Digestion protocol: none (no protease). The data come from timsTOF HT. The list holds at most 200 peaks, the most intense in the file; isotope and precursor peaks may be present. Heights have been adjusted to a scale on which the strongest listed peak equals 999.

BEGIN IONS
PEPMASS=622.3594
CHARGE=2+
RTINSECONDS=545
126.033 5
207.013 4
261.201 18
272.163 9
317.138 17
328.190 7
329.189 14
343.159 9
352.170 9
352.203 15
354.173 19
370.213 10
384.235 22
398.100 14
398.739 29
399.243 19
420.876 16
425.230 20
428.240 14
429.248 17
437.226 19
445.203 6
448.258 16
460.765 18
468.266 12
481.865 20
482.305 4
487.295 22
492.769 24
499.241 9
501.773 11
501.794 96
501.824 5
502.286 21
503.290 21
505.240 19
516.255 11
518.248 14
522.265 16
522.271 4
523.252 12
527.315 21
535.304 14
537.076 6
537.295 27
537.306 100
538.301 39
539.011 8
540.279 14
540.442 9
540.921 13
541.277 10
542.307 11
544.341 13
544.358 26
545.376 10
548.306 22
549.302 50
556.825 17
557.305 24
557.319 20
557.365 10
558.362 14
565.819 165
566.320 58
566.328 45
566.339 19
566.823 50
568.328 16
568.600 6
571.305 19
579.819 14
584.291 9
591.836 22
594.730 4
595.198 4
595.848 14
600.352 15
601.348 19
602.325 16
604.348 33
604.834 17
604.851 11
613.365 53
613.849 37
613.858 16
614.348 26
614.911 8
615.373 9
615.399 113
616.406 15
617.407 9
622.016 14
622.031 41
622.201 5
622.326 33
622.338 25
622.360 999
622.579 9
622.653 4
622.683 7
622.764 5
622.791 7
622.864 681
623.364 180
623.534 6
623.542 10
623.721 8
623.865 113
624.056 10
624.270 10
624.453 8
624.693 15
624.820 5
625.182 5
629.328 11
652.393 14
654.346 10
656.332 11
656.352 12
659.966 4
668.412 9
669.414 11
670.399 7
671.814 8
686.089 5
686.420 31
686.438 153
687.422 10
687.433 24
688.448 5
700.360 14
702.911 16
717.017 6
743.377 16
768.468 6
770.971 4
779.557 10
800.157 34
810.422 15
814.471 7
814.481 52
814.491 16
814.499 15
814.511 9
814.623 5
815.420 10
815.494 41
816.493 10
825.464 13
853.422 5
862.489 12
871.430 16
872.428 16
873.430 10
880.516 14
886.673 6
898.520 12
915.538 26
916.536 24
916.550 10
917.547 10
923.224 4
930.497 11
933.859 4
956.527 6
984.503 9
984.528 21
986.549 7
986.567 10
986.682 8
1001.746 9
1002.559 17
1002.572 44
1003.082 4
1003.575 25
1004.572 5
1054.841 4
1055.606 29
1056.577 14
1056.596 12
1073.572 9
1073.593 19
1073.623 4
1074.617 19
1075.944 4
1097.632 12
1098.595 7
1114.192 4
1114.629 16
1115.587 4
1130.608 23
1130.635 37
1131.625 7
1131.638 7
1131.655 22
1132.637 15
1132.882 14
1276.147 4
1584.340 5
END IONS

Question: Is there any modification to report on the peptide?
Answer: None to report.

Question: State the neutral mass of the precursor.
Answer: First m/z − 1.00728, then × 2: 1242.704 Da.

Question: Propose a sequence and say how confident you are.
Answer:
  IGASTQAAQRLK (very high, 99%)

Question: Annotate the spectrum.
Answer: 329.19 -> b4 | 492.77 -> b10++ | 501.79 -> y9++ | 537.31 -> y10++ | 540.28 -> b6-H2O | 544.36 -> y4 | 549.30 -> b11++ | 557.31 -> y11-NH3++ | 565.82 -> y11++ | 566.32 -> y11++ isotope | 566.82 -> y11++ 2nd isotope | 613.37 -> parent-H2O++ | 613.85 -> parent-NH3++ | 614.35 -> parent-NH3++ isotope | 615.40 -> y5 | 616.41 -> y5 isotope | 617.41 -> y5 2nd isotope | 622.36 -> parent++ | 629.33 -> b7 | 669.41 -> y6-NH3 | 686.44 -> y6 | 700.36 -> b8 | 810.42 -> b9-H2O | 814.49 -> y7 | 898.52 -> y8-NH3 | 915.54 -> y8 | 916.54 -> y8 isotope | 917.55 -> y8 2nd isotope | 956.53 -> a10 | 984.53 -> b10 | 1002.57 -> y9 | 1003.58 -> y9 isotope | 1004.57 -> y9 2nd isotope | 1055.61 -> y10-H2O | 1056.58 -> y10-NH3 | 1073.59 -> y10 | 1130.64 -> y11 | 1131.64 -> y11 isotope

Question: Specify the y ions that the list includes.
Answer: y4, y5, y6, y7, y8, y9, y10 and y11.

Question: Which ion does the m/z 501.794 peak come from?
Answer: The peak at m/z 501.794 is the ion y9++, which here means the last 9 residues (STQAAQRLK), charge 2+.

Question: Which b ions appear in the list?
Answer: b4, b7, b8, b10 and b11.